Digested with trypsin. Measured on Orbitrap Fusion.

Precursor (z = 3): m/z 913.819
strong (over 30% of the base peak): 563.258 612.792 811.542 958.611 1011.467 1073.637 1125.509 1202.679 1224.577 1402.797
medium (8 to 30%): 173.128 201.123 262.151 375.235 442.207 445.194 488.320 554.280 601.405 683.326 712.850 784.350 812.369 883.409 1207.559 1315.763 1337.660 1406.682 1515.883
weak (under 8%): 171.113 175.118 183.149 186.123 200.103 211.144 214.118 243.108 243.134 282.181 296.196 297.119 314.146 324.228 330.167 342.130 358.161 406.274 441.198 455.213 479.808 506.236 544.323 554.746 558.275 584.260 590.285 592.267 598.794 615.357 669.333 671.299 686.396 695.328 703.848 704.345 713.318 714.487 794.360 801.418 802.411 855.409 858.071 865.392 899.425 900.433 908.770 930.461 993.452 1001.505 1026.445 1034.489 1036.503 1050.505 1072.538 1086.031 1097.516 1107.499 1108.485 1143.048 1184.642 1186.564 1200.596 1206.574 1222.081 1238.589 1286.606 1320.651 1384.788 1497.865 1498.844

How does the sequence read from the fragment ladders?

The 3+ precursor ion, m/z 913.819, has neutral mass 2738.435 Da.

y ions in order from the C-terminus, measured from water plus a proton (19.018):
y1 175.118: +156.100 = R
y2 262.151: +87.033 = S
y3 375.235: +113.084 = L/I
y4 488.320: +113.085 = L/I
y5 601.405: +113.085 = L/I
y6 714.487: +113.082 = L/I
y7 811.542: +97.055 = P
y8 958.611: +147.069 = F
y9 1073.637: +115.026 = D
y10 1202.679: +129.042 = E
y11 1315.763: +113.084 = L/I
y12 1402.797: +87.034 = S
y13 1515.883: +113.086 = L/I
Subtracting the last y ion from MH+: 1223.56 = residues not identified by this step

b series read N-terminus first; origin at a proton (1.007):
b ion 441.198: +440.191 = residues not identified by this step
b ion 554.280: +113.082 = L/I
b ion 683.326: +129.046 = E
b ion 812.369: +129.043 = E
b ion 883.409: +71.040 = A
b ion 1011.467: +128.058 = Q
b ion 1125.509: +114.042 = N
b ion 1224.577: +99.068 = V
b ion 1337.660: +113.083 = L/I

That gives <gap 440.191>LEEAQNVLSLEDFPLLLLSR; these steps do not settle the rest. L stands for leucine or isoleucine, which have the same mass.

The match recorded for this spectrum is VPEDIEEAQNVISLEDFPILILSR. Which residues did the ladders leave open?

- VPED: calculated 440.191, observed 440.191
The whole peptide comes to 2738.438 Da, against 2738.435 measured.

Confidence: fairly confident, 85%
Also possible: PVEDIEEAQNVISLEDFPILILSR (doubtful, 15%)
Peak assignments for the leading candidate: 173.128 internal IS-CO | 175.118 y1 | 183.149 internal PI-CO | 186.123 internal NV-CO | 200.103 internal AQ | 201.123 internal IS | 211.144 internal PI | 214.118 internal NV | 243.108 internal QN | 243.134 internal IE | 262.151 y2 | 314.146 internal AQN | 324.228 internal PIL | 330.167 internal SLE | 342.130 internal PED | 358.161 internal EDI | 375.235 y3 | 406.274 y7^2+ | 441.198 b4 | 445.194 internal SLED | 455.213 internal PEDI | 479.808 y8^2+ | 488.320 y4 | 554.280 b5 | 584.260 internal PEDIE | 601.405 y5 | 683.326 b6 | 714.487 y6 | 794.360 b7-H2O | 811.542 y7 | 812.369 b7 | 855.409 a8 | 865.392 b8-H2O | 883.409 b8 | 958.611 y8 | 993.452 b9-H2O | 1011.467 b9 | 1073.637 y9 | 1097.516 a10 | 1107.499 b10-H2O | 1108.485 b10-NH3 | 1125.509 b10 | 1202.679 y10 | 1206.574 b11-H2O | 1207.559 b11-NH3 | 1224.577 b11 | 1315.763 y11 | 1337.660 b12 | 1384.788 y12-H2O | 1402.797 y12 | 1406.682 b13-H2O | 1497.865 y13-H2O | 1498.844 y13-NH3 | 1515.883 y13